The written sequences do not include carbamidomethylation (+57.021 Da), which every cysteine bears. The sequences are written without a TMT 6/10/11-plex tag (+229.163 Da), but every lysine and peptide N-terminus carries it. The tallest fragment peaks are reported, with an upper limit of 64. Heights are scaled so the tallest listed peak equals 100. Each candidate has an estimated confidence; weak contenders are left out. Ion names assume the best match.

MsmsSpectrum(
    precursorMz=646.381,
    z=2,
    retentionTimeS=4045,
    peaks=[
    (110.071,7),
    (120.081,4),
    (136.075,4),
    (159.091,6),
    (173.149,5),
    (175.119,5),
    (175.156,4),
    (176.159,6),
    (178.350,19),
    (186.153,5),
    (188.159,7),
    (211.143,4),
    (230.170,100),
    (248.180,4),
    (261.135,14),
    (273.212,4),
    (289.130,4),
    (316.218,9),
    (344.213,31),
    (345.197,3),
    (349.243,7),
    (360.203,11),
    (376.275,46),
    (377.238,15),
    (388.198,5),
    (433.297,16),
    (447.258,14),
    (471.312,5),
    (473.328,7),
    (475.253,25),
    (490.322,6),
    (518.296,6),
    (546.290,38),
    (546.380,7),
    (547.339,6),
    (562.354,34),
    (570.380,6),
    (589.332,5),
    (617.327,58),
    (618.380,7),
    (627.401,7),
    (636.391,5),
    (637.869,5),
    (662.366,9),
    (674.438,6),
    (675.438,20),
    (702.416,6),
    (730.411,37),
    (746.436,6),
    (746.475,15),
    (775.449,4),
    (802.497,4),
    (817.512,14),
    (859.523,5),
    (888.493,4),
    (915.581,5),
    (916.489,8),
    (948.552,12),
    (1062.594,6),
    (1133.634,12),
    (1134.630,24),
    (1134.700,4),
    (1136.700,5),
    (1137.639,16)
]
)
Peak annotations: 376.275 = y1 +K | 562.354 = y2 +W | 675.438 = y3 +L | 746.475 = y4 +A | 817.512 = y5 +A | 948.552 = y6 +M | 344.213 = b1 +N | 475.253 = b2 +M | 546.290 = b3 +A | 617.327 = b4 +A | 730.411 = b5 +L | 916.489 = b6 +W | 316.218 = a1 | 447.258 = a2 | 518.296 = a3 | 589.332 = a4 | 702.416 = a5 | 888.493 = a6 | 637.869 = prec-NH3++ | 159.091 = immonium W | 230.170 = whole tag
Peptide call: NMAALWK, 99%
Mods: only the fixed ones; Molecular formula: C54[13C]8H100N12[15N]2O13S; Matched intensity: 61%; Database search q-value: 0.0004; Specificity: one end was not made by the enzyme

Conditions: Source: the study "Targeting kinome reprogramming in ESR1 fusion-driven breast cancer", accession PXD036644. The study's record names Homo sapiens and Mus musculus. The study profiles proteome, phosphoproteome and enriched kinome of estrogen receptor-positive breast cancer patient-derived xenograft tumors, including ESR1 fusion-driven models, to find kinase reprogramming that could be targeted. Tumors were compared in multiplexed TMT experiments with deep fractionation and by targeted kinobead assays. Recorded for this sample: material: patient-derived xenograft tumor; clinical group: ER-positive breast cancer; fraction: 05. Protein cleavage by trypsin. Instrument and fragmentation method: LTQ Orbitrap, HCD.